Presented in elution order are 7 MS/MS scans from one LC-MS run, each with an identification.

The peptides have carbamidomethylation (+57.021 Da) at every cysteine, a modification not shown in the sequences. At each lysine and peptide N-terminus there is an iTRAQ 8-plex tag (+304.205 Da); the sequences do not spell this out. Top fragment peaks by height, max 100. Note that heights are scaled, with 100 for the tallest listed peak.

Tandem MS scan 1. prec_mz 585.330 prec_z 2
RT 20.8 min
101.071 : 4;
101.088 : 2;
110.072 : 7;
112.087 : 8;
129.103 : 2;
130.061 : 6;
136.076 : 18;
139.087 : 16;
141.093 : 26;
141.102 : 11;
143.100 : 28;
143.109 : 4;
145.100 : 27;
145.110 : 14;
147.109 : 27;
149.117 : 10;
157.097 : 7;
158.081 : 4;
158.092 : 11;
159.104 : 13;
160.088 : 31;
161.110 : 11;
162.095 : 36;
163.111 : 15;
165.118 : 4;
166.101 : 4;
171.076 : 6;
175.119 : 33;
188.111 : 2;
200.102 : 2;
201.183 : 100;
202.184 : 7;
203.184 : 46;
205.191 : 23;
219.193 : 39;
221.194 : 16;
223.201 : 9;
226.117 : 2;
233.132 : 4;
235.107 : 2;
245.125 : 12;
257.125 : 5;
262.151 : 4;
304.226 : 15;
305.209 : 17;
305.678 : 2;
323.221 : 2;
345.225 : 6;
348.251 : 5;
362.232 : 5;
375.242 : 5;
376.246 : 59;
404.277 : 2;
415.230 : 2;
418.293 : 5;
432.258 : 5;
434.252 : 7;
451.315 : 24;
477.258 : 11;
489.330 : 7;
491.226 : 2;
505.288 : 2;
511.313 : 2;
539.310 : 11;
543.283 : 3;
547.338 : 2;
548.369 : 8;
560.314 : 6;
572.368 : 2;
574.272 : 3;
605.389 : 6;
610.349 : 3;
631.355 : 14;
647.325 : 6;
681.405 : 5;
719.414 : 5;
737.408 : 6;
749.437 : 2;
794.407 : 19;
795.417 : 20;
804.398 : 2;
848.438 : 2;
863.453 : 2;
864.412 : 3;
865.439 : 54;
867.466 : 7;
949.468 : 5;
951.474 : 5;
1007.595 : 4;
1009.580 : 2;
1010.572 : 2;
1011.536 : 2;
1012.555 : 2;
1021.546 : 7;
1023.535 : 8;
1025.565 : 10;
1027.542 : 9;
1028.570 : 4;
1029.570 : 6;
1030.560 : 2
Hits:
1. AYAQGISR (prob. 99%)
Modifications: only the fixed ones | Formula: C44[13C]7H84N15[15N]O15 | Monoisotopic mass: 1168.6507 Da | Bond coverage: 7 of 7 | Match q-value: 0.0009 | Order not fixed by the main ion series: none
Annotated peaks: 101.07 immonium Q, 112.09 immonium R-NH3, 136.08 immonium Y, 158.09 y1-NH3, 175.12 y1, 245.13 y2-NH3, 257.13 int AQG, 262.15 y2, 348.25 a1, 375.24 y3, 376.25 b1, 415.23 y4-NH3, 432.26 y4, 511.31 a2, 539.31 b2, 543.28 y5-NH3, 560.31 y5, 610.35 b3, 631.36 y6, 794.41 y7, 795.42 b5

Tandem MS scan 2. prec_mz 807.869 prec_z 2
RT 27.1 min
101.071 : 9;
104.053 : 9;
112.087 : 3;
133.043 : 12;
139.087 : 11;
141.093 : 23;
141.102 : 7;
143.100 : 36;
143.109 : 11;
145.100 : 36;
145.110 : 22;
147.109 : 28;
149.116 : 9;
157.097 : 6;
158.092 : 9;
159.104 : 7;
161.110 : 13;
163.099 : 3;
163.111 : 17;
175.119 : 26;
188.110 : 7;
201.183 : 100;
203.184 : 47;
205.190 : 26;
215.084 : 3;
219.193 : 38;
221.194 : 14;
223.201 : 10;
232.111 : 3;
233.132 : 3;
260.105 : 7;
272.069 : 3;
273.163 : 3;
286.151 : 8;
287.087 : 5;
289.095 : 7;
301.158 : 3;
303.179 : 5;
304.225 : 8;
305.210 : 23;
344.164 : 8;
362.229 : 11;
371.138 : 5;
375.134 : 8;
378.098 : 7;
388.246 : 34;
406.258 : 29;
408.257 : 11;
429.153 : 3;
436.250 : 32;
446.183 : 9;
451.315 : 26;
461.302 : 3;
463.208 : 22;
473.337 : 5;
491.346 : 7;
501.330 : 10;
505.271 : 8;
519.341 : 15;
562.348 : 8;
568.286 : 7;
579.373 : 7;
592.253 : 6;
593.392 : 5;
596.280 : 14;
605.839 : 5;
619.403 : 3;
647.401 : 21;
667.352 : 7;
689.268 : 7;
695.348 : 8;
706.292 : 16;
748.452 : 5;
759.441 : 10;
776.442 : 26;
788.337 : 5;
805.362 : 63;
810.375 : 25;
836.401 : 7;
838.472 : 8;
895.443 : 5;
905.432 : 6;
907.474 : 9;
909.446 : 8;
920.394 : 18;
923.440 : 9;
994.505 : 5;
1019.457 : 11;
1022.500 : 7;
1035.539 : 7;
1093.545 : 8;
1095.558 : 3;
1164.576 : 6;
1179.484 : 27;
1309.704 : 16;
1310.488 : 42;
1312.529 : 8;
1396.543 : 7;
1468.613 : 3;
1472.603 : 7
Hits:
1. MCVDVNECQR (prob. 99%)
Modifications: only the fixed ones | Formula: C56[13C]7H107N20[15N]O22S3 | Monoisotopic mass: 1613.7267 Da | Bond coverage: 9 of 9 | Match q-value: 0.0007 | Order not fixed by the main ion series: none
Annotated peaks: 101.07 immonium Q, 104.05 immonium M, 112.09 immonium R-NH3, 133.04 immonium C(cam), 158.09 y1-NH3, 175.12 y1, 286.15 y2-NH3, 303.18 y2, 305.21 cleaved tag, 375.13 int CVD, 408.26 a1, 436.25 b1, 446.18 y3-NH3, 463.21 y3, 568.29 a2, 592.25 y4, 596.28 b2, 667.35 a3, 689.27 y5-NH3, 695.35 b3, 706.29 y5, 788.34 y6-NH3, 805.36 y6, 810.38 b4, 909.45 b5, 920.39 y7, 1019.46 y8, 1179.48 y9
Probably mixed in: TIQEMQQK, charge 2, m/z 807.46; its peaks: 451.32 y1, 519.34 b2, 579.37 y2, 647.40 b3, 776.44 b4, 838.47 y4, 1035.54 b6

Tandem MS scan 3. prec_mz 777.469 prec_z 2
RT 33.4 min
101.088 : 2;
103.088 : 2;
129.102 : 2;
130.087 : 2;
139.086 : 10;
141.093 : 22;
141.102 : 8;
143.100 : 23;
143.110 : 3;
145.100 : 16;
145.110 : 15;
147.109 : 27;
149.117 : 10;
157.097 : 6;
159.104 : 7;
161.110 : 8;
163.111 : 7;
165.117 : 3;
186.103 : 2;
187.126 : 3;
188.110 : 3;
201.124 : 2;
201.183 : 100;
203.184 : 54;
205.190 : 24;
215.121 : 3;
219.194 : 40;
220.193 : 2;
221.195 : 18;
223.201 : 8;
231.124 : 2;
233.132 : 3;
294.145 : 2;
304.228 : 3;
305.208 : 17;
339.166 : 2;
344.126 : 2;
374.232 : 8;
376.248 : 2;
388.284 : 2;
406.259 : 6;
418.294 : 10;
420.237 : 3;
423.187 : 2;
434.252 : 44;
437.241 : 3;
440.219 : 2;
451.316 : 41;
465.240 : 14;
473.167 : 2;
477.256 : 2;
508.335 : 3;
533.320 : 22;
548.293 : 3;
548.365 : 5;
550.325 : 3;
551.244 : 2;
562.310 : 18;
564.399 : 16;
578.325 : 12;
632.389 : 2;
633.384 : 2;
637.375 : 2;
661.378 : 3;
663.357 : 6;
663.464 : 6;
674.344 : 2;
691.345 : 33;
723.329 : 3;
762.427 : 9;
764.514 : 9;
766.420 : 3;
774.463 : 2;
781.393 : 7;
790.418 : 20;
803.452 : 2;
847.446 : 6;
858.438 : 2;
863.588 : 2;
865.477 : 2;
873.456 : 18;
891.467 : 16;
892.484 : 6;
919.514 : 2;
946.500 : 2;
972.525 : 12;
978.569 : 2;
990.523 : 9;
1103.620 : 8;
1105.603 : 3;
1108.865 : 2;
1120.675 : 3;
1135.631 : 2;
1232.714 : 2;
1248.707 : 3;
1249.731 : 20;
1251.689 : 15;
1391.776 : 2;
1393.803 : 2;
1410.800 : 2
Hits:
1. EQEVTVLK (prob. 99%)
Modifications: only the fixed ones | Formula: C55[13C]14H120N16[15N]2O21 | Monoisotopic mass: 1552.9286 Da | Bond coverage: 7 of 7 | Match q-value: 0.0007 | Order not fixed by the main ion series: none
Annotated peaks: 305.21 cleaved tag, 406.26 a1, 434.25 b1, 451.32 y1, 562.31 b2, 564.40 y2, 663.36 a3, 663.46 y3, 691.35 b3, 762.43 a4, 764.51 y4, 790.42 b4, 863.59 y5, 873.46 b5-H2O, 891.47 b5, 972.53 b6-H2O, 990.52 b6, 1103.62 b7, 1120.68 y7

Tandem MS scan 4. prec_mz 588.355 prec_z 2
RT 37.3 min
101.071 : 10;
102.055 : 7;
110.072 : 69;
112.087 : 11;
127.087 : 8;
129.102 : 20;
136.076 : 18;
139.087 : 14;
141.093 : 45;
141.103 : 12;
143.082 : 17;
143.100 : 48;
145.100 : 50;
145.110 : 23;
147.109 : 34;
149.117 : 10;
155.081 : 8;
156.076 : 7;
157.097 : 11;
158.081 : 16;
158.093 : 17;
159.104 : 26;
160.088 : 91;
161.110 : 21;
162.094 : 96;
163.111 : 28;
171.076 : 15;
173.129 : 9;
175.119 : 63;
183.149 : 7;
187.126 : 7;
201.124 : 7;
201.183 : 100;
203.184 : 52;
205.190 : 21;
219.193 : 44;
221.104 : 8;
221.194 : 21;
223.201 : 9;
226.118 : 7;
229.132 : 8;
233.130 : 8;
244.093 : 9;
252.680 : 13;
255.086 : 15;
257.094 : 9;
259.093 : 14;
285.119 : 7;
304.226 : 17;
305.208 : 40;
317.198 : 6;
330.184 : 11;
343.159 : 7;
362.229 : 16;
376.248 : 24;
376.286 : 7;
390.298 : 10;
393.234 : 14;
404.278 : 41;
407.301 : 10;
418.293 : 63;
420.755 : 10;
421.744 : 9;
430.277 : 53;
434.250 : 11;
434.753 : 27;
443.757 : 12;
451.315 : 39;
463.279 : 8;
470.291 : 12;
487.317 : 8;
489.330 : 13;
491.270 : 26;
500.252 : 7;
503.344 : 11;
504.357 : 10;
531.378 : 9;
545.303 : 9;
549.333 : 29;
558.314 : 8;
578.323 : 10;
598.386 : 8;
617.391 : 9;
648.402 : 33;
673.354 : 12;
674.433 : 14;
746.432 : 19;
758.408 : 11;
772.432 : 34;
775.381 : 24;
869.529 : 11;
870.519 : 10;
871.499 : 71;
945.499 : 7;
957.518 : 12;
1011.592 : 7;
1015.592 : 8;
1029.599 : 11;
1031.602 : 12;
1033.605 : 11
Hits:
1. VVQDLAAR (prob. 90%)
Modifications: only the fixed ones | Formula: C44[13C]7H90N15[15N]O15 | Monoisotopic mass: 1174.6977 Da | Bond coverage: 6 of 7 | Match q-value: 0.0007 | Order not fixed by the main ion series: none
Annotated peaks: 101.07 immonium Q, 112.09 immonium R-NH3, 158.09 y1-NH3, 175.12 y1, 229.13 y2-NH3, 317.20 y3, 376.29 a1, 404.28 b1, 430.28 y4, 503.34 b2, 545.30 y5, 673.35 y6, 746.43 b4, 772.43 y7

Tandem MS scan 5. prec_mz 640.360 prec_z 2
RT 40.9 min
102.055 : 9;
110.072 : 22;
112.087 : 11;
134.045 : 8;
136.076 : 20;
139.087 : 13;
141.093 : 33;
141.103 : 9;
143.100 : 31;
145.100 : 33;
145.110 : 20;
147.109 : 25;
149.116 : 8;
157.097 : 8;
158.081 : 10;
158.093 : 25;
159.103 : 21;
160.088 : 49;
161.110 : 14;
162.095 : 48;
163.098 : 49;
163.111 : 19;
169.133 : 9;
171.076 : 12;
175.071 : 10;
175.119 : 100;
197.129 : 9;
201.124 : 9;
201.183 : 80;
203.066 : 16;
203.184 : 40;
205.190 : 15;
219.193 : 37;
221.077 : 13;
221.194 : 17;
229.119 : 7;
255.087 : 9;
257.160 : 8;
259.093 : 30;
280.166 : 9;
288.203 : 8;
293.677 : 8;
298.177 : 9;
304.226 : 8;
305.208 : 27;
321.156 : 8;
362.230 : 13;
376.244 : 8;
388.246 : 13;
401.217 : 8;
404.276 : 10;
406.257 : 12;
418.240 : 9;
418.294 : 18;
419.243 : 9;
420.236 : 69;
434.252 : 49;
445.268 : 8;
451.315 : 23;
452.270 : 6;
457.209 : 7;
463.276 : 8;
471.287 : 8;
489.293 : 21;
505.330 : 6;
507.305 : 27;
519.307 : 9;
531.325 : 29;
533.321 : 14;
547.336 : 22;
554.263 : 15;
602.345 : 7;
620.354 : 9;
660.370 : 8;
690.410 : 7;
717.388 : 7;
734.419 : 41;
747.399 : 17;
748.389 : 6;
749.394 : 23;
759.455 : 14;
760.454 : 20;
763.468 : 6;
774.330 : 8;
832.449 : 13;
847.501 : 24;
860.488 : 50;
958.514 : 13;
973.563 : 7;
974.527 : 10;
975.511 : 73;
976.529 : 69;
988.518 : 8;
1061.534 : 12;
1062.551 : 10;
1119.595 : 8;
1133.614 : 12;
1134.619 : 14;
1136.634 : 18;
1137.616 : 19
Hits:
1. DLSELGSVR (prob. 99%)
Modifications: only the fixed ones | Formula: C47[13C]7H94N15[15N]O19 | Monoisotopic mass: 1278.7086 Da | Bond coverage: 6 of 8 | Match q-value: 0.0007 | Order not fixed by the main ion series: G6-V8
Annotated peaks: 102.06 immonium E, 112.09 immonium R-NH3, 158.09 y1-NH3, 175.12 y1, 257.16 y2-NH3, 401.22 y4-NH3, 418.24 y4, 420.24 b1, 505.33 a2, 531.33 y5, 533.32 b2, 602.35 b3-H2O, 620.35 b3, 660.37 y6, 747.40 y7, 749.39 b4, 860.49 y8, 988.52 b7-H2O

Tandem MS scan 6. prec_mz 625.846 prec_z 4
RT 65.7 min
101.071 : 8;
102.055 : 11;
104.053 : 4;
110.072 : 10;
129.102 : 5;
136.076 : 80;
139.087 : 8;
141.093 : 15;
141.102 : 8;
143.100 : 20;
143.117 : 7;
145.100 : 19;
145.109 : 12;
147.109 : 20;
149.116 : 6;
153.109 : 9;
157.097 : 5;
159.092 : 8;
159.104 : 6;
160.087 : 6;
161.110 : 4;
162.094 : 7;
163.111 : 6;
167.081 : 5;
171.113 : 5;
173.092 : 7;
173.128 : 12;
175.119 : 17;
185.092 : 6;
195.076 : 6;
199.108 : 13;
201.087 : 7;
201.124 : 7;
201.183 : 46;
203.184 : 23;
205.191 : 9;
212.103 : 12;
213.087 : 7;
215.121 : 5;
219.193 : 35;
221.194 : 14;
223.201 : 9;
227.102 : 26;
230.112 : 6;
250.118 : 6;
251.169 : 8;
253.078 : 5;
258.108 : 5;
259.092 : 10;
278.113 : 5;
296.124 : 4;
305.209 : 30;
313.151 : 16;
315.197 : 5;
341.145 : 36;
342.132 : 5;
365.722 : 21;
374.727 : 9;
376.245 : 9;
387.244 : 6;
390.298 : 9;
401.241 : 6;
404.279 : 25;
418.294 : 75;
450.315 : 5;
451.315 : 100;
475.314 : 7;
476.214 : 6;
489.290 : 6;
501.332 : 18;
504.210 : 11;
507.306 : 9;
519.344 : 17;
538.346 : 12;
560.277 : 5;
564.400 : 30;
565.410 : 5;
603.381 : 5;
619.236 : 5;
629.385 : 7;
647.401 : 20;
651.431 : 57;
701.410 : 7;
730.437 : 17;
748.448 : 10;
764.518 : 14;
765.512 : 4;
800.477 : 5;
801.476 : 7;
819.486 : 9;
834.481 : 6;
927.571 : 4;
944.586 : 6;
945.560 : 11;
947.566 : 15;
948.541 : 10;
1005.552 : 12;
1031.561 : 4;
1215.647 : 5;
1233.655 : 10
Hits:
1. ITQTAEGLDPENYLSIK (prob. 99%)
Modifications: only the fixed ones | Formula: C97[13C]14H182N26[15N]2O36 | Monoisotopic mass: 2499.3682 Da | Bond coverage: 13 of 16 | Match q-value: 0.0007 | Order not fixed by the main ion series: L8-D9, P10-N12
Annotated peaks: 101.07 immonium Q, 102.06 immonium E, 136.08 immonium Y, 258.11 int AEG, 305.21 cleaved tag, 341.15 int PEN, 390.30 a1, 418.29 b1, 451.32 y1, 501.33 b2-H2O, 504.21 int PENY, 519.34 b2, 564.40 y2, 629.39 b3-H2O, 647.40 b3, 651.43 y3, 730.44 b4-H2O, 748.45 b4, 764.52 y4, 801.48 b5-H2O, 819.49 b5, 927.57 y5, 948.54 b6, 1005.55 b7, 1215.65 b9-H2O, 1233.66 b9

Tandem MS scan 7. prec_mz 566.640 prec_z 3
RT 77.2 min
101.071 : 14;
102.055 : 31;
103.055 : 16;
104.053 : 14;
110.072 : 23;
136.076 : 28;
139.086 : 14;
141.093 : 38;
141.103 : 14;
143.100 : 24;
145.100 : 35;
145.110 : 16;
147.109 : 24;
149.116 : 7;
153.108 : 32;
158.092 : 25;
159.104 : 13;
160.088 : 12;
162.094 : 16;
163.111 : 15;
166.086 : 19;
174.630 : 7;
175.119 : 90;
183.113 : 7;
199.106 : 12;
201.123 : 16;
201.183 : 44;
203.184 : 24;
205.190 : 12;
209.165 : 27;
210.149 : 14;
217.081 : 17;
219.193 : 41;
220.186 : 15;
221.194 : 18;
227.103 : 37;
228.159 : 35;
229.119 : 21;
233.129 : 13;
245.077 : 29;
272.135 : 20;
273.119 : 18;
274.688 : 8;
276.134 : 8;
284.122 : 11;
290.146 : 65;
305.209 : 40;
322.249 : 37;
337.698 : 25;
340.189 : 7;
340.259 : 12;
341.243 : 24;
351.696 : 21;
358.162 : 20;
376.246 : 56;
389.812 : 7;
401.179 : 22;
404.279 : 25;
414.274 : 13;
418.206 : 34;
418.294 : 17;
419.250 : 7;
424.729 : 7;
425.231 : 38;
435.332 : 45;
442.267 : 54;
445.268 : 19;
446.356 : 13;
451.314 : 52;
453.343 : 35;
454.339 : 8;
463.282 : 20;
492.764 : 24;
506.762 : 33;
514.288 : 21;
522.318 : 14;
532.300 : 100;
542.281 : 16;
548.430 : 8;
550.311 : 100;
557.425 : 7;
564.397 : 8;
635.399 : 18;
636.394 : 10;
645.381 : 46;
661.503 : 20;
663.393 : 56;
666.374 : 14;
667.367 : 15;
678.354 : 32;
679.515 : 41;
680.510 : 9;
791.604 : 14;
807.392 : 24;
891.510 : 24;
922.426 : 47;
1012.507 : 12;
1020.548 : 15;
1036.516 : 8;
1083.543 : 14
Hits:
1. ASSIIDELFQDR (prob. 99%)
Modifications: only the fixed ones | Formula: C67[13C]7H120N19[15N]O25 | Monoisotopic mass: 1696.8939 Da | Bond coverage: 10 of 11 | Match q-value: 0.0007 | Order not fixed by the main ion series: L8-F9
Annotated peaks: 101.07 immonium Q, 102.06 immonium E, 158.09 y1-NH3, 175.12 y1, 272.14 y2-H2O, 273.12 y2-NH3, 290.15 y2, 358.16 int IDE, 376.25 b1, 401.18 y3-NH3, 418.21 y3, 445.27 b2-H2O, 463.28 b2, 522.32 a3, 532.30 b3-H2O, 550.31 b3, 635.40 a4, 645.38 b4-H2O, 663.39 b4, 678.35 y5, 807.39 y6, 891.51 b6, 922.43 y7, 1020.55 b7

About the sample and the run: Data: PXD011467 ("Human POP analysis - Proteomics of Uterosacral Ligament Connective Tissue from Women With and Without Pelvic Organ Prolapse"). In terms of species, the sample is from Homo sapiens. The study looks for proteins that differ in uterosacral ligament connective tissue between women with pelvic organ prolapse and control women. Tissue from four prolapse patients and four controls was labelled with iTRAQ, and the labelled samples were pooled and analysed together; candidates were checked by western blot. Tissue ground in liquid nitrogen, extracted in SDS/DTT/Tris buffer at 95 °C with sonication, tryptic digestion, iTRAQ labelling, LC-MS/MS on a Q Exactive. Sample details: material: uterosacral ligament connective tissue. Protein cleavage by trypsin. What were the spectra measured on? Q Exactive.